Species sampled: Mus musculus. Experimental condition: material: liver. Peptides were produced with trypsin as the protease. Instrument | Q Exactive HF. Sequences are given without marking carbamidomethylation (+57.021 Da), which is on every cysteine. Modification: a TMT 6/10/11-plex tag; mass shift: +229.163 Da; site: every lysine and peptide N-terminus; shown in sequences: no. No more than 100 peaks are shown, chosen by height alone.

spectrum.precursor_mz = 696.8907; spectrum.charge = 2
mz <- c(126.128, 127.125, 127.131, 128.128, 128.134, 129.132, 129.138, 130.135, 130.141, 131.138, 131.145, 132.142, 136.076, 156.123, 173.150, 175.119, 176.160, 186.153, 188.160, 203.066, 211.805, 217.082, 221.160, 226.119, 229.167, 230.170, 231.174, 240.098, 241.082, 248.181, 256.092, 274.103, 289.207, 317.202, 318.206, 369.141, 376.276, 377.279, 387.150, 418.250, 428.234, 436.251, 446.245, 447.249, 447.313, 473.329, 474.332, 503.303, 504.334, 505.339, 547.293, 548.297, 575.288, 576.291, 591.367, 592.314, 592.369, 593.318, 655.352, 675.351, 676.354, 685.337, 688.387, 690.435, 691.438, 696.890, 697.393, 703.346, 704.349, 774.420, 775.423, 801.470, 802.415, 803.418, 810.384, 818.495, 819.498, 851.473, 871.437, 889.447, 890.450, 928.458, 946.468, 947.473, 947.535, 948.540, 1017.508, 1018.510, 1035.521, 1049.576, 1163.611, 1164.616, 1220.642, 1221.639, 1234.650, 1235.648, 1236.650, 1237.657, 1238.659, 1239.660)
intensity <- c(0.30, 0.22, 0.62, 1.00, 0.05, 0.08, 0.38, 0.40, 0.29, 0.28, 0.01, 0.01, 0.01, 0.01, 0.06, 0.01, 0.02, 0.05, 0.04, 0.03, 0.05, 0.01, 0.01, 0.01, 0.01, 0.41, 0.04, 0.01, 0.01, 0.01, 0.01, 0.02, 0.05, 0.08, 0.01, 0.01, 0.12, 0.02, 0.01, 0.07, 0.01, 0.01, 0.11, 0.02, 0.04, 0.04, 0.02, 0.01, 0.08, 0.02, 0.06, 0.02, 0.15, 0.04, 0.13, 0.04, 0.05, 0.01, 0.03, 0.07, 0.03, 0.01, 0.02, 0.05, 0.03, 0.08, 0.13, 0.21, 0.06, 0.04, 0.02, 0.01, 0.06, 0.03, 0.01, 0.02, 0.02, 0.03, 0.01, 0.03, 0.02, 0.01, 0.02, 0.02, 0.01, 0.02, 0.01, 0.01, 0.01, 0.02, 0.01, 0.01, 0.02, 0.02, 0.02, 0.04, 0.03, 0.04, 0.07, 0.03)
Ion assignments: 128.128: reporter, 127.131: reporter, 230.170: whole tag, 130.135: reporter, 129.138: reporter, 126.128: reporter, 130.141: reporter, 131.138: reporter, 127.125: reporter, 703.346: b4, 575.288: b3, 591.367: y4, 376.276: y1, 446.245: b2, 317.202: b1, 129.132: reporter, 504.334: y3, 696.890: p^2, 418.250: a2, 675.351: a4, 704.349: b4 M+1, 547.293: a3, 802.415: b5, 690.435: y5, 128.134: reporter, 592.369: y4 M+1, 289.207: a1, 447.313: y2, 576.291: b3 M+1, 231.174: whole tag M+1, 774.420: a5, 889.447: b6, 803.418: b5 M+1, 676.354: a4 M+1, 691.438: y5 M+1, 946.468: b7, 377.279: y1 M+1, 447.249: b2 M+1, 505.339: y3 M+1, 947.473: b7 M+1, 818.495: y6, 775.423: a5 M+1, 890.450: b6 M+1, 819.498: y6 M+1, 948.540: y7 M+1, 548.297: a3 M+1, 1018.510: b8 M+1, 801.470: y6-NH3, 131.145: reporter, 947.535: y7, 685.337: b4-H2O, 871.437: b6-H2O, 318.206: b1 M+1, 1017.508: b8, 132.142: reporter M+1, 428.234: b2-H2O, 369.141: internal EEQ-H2O, 387.150: internal EEQ, 928.458: b7-H2O
Best match: SEEQVSGAK [99%]
Modifications: only the fixed ones; Formula: C53[13C]8H103N13[15N]2O21; Bonds covered: 8 of 8; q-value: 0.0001; Precursor neutral mass: 1391.767 Da